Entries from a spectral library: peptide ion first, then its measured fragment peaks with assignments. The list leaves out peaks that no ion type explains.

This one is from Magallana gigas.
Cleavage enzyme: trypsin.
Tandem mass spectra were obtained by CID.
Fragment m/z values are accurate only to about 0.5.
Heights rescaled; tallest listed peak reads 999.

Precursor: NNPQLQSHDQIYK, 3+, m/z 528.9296
229.09, 46 b(2)
309.21, 22 b(3)-NH3
453.17, 100 y(11)+++
491.18, 32 y(12)+++
509.70, 20 y(8)++
517.80, 241 b(9)++
630.35, 39 y(10)++
679.17, 999 y(11)++
Certainty: 0.99

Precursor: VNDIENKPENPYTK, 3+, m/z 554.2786
214.04, 35 b(2)
329.16, 52 b(3)
425.07, 82 y(7)++ or b(4)-NH3
442.11, 31 b(4)
545.80, 117 y(9)++
601.58, 190 y(10)-H2O++ or y(10)-NH3++
610.59, 529 y(10)++
666.97, 218 y(11)++
724.63, 999 y(12)++
781.67, 312 y(13)++
848.45, 40 y(7)
849.54, 13 y(7) 13C
Certainty: 0.99

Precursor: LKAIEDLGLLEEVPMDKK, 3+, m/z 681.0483
275.21, 26 y(2)
618.40, 120 y(5)
643.58, 97 y(17)+++
717.33, 64 y(6)
808.43, 53 y(14)++
840.50, 35 b(8)
846.44, 36 y(7)
865.23, 127 y(15)++
900.74, 999 y(16)++
953.45, 39 b(9)
975.55, 29 y(8)
Certainty: 0.99

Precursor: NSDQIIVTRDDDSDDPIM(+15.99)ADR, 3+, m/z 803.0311
508.33, 118 y(4)
558.39, 145 b(5)
654.36, 130 b(6)-NH3
671.38, 137 b(6)
686.70, 163 b(12)++
718.30, 578 y(6)
719.50, 125 y(6) 13C
730.21, 126 b(13)++ or y(19)-H2O+++
768.98, 561 y(13)++
788.20, 565 b(14)++
819.68, 551 y(14)++
833.32, 330 y(7)
834.42, 130 y(7) 13C
845.38, 250 b(15)++
868.99, 760 y(15)++
925.48, 999 y(16)++
948.61, 197 y(8)
982.35, 717 y(17)++
1035.52, 127 y(9)
1046.06, 214 y(18)++
1103.84, 702 y(19)++
1117.07, 133 b(20)++
1146.95, 117 y(20)++
Certainty: 0.99

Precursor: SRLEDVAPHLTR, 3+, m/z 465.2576
263.76, 160 y(4)++
276.29, 48 y(2)
312.36, 999 y(5)++
347.84, 65 y(6)++
389.35, 157 y(3)
390.32, 18 y(3) 13C
397.40, 873 y(7)++
454.99, 87 y(8)++
486.33, 48 b(4)
503.44, 80 b(9)++
526.38, 106 y(4)
601.36, 870 b(5)
602.33, 129 b(5) 13C
623.42, 472 y(5)
624.45, 77 y(5) 13C
694.49, 34 y(6)
700.45, 197 b(6)
701.50, 37 b(6) 13C
771.45, 328 b(7)
772.58, 54 b(7) 13C
Certainty: 0.99